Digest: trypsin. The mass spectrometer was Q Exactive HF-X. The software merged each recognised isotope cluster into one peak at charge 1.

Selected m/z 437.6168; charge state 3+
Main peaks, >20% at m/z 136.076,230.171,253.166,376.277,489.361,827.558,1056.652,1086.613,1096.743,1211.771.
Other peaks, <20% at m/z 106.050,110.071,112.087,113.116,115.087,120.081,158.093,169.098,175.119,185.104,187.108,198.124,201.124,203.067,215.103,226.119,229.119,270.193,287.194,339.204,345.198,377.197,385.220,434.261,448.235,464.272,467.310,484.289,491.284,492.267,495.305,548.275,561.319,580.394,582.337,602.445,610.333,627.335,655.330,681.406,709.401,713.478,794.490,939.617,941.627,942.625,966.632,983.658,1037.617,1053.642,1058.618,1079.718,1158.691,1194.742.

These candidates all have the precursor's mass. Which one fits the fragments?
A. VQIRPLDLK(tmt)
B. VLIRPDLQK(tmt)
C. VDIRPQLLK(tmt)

Best fit: C

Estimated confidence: 99%
Ion assignments:
376.277: y1
489.361: y2
602.445: y3
827.558: y5
983.658: y6
1096.743: y7
1211.771: y8
215.103: b2
484.289: b4
709.401: b6
713.478: y4-NH3
966.632: y6-NH3
1079.718: y7-NH3
1194.742: y8-NH3
187.108: a2
681.406: a6
198.124: internal PQ-CO
201.124: internal DI-CO
226.119: internal PQ
229.119: internal DI
270.193: internal IR
339.204: internal PQL
385.220: internal DIR
495.305: internal IRPQ
112.087: imm(R-NH3)
230.171: tag ion